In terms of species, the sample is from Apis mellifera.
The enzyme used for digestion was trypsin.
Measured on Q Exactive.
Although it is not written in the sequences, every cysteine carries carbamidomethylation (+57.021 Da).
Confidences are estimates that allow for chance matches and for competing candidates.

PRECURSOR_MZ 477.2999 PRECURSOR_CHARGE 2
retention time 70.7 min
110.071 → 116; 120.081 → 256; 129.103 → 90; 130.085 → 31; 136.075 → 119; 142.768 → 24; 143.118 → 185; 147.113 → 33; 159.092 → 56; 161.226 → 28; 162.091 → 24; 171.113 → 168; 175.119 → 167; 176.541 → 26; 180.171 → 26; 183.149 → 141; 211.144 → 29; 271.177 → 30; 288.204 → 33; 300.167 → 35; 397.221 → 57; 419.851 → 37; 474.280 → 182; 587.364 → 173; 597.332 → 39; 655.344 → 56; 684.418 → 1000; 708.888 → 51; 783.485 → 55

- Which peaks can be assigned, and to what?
  175.119: y1 +R, 288.204: y2 +L, 474.280: y3 +W, 587.364: y4 +L, 684.418: y5 +P, 783.485: y6 +V, 171.113: b2 +GL, 271.177: y2-NH3, 143.118: a2, 183.149: PL-CO internal, 211.144: PL internal, 300.167: LW internal, 397.221: PLW internal, 159.092: immonium W

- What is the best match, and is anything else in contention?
  GLVPLWLR
Match probability: 99%